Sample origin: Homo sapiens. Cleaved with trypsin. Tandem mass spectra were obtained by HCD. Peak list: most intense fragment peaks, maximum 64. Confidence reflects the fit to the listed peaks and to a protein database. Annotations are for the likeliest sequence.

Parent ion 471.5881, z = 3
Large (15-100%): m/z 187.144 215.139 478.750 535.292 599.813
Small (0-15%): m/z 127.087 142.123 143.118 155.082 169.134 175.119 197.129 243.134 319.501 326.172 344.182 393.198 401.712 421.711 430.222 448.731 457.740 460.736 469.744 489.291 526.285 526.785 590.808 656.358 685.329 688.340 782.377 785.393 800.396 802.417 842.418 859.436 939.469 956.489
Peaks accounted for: 127.087 int PG-CO | 155.082 int PG | 175.119 y1 | 187.144 a2 | 197.129 b2-H2O | 215.139 b2 | 243.134 int LE | 326.172 b3-H2O | 344.182 b3 | 393.198 y7-NH3^2 | 401.712 y7^2 | 421.711 y8-NH3^2 | 430.222 y8^2 | 469.744 y9-H2O^2 | 478.750 y9^2 | 489.291 y4 | 526.285 y10-H2O^2 | 526.785 y10-H2O^2 13C | 535.292 y10^2 | 590.808 y11-H2O^2 | 599.813 y11^2 | 656.358 y12^2 | 688.340 y6-NH3 | 785.393 y7-NH3 | 802.417 y7 | 842.418 y8-NH3 | 859.436 y8 | 939.469 y9-NH3 | 956.489 y9
Ranking:
  TLELPGPSETGRR (prob. 99%)
Modifications: none
Theoretical neutral mass: 1411.7419 Da
Bond coverage: 8 of 12
Protein: Zinc finger and BTB domain-containing protein 44 (ZBTB44, Q8NCP5)
Protein positions: 253-265
Precursor neutral mass: 1411.742 Da
Residues whose order the peaks leave open: P7-E9, T10-R12